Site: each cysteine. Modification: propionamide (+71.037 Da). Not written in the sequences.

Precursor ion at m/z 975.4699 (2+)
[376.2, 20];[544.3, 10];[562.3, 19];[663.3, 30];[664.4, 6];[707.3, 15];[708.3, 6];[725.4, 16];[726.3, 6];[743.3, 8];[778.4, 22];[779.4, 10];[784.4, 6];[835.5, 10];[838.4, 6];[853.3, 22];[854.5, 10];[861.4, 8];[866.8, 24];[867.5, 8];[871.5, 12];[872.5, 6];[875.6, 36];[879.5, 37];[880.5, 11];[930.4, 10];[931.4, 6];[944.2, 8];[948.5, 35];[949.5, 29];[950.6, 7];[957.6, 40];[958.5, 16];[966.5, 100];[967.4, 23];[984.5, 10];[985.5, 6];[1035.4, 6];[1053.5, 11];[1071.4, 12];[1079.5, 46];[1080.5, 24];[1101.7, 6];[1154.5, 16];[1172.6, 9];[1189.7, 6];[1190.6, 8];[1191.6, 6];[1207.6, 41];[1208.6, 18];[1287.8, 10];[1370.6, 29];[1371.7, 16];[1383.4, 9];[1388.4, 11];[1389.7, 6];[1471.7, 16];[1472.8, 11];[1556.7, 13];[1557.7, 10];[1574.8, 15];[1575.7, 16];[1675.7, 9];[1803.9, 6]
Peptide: TVFMTYQISTDTWTQK (prob. 99%)
PTMs: none
Theoretical neutral mass: 1948.9241 Da
Error: +0.6 ppm
Explained intensity: 61%
Bond coverage: 11 of 15
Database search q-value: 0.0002
Stretches of unproven order: T1-V2, F3-M4, T5-Y6, T12-W13
Annotation: 376.2 is y3+ | 544.3 is y4-H2O+ | 562.3 is y4+ or b5-H2O+ | 663.3 is y5+ | 664.4 is y5+ M+1 | 725.4 is b6-H2O+ | 743.3 is b6+ | 778.4 is y6+ | 779.4 is y6+ M+1 | 853.3 is b7-H2O+ | 861.4 is y7-H2O+ | 871.5 is b7+ | 872.5 is b7+ M+1 | 875.6 is y14++ | 879.5 is y7+ | 880.5 is y7+ M+1 | 948.5 is y8-H2O+ | 984.5 is b8+ | 985.5 is b8+ M+1 | 1053.5 is b9-H2O+ | 1071.4 is b9+ | 1079.5 is y9+ | 1080.5 is y9+ M+1 | 1154.5 is b10-H2O+ | 1172.6 is b10+ | 1189.7 is y10-H2O+ | 1190.6 is y10-NH3+ | 1191.6 is y10-NH3+ M+1 | 1207.6 is y10+ | 1208.6 is y10+ M+1 | 1370.6 is y11+ or b12-H2O+ | 1471.7 is y12+ | 1472.8 is y12+ M+1 | 1556.7 is b13-H2O+ | 1574.8 is b13+ | 1575.7 is b13+ M+1 | 1675.7 is b14+ | 1803.9 is b15+

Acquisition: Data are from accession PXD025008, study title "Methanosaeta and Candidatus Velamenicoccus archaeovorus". The sample: run type: fraction series; organism: Methanosaeta and Candidatus Velamenicoccus archaeovorus (enrichment culture); material: cells; medium: methanogenic medium with limonene as carbon source; extract: 10 000 S pellet (10kS cells); fraction: gel slice 02. Digested with trypsin. Spectra were recorded on LTQ Orbitrap Velos using CID fragmentation. The fragment scans are low resolution (about ±0.5 m/z).